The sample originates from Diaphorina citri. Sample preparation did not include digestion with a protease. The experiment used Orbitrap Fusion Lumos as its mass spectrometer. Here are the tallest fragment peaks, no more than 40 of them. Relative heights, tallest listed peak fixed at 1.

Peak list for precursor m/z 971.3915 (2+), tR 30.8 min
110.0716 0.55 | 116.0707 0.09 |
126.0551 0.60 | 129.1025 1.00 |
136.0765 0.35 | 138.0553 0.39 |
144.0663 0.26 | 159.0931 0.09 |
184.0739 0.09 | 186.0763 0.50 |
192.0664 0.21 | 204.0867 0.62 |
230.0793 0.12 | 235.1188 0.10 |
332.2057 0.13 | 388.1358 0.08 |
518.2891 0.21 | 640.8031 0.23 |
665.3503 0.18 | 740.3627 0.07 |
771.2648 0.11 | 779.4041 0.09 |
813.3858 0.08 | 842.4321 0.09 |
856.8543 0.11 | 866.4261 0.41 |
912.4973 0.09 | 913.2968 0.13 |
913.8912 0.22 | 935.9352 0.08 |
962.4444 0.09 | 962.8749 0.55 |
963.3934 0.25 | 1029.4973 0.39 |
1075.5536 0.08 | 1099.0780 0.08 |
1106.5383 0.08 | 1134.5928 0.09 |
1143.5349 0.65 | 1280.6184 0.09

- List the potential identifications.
  DNSDDDHNYSNFWASR-[Amidated]
Confidence: 0.99

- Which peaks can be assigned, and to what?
  immonium H 110.0716; immonium Y 136.0765; immonium W 159.0931; b2 230.0793; y3 332.2057; y4 518.2891; y10^2 640.8031; y5 665.3503; y6 779.4041; y14^2 856.8543; y7 866.4261; b8 913.2968; y15^2 913.8912; p-NH3^2 962.8749; y8 1029.4973; y9 1143.5349; y10 1280.6184

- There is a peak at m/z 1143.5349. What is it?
  For m/z 1143.5349, the assignment is y9: the last 9 residues (NYSNFWASR), charge 1+.

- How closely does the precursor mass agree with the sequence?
  Computed m/z 971.3910, giving +0.5 ppm error.